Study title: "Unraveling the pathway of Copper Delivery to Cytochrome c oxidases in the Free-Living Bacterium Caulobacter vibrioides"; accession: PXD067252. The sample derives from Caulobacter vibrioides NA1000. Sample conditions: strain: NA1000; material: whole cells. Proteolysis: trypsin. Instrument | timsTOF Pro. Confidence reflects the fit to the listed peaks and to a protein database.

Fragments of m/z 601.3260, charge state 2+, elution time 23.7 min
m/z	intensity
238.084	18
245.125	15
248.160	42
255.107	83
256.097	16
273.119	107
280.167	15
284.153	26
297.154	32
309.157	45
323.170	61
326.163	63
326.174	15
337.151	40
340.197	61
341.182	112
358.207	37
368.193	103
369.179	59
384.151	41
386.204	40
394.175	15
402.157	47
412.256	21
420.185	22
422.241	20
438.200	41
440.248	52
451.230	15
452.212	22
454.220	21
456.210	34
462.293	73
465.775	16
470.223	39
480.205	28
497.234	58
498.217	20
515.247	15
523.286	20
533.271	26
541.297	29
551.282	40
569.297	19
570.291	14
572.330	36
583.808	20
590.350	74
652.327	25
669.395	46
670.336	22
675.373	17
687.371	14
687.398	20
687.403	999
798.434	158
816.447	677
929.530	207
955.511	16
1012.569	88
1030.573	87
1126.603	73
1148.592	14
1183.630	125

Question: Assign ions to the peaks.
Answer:
  245.13 a_3
  248.16 y_2
  255.11 b_3-18
  273.12 b_3
  358.21 a_4
  368.19 b_4-18
  369.18 b_4-17
  386.20 b_4
  440.25 internal PQTI
  456.21 internal EPQT
  462.29 y_4
  497.23 b_5-18
  498.22 b_5-17
  515.25 b_5
  541.30 internal PQTIT
  590.35 y_5
  669.40 y_6-18
  687.40 y_6
  798.43 y_7-18
  816.45 y_7
  929.53 y_8
  1012.57 y_9-18
  1030.57 y_9
  1126.60 y_10-18

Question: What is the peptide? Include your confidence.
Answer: GNTIEPQTITK
Match confidence: 99%

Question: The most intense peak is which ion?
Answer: The ion y_6 gives the peak at m/z 687.403; it corresponds to the last 6 residues (PQTITK), charge 1+.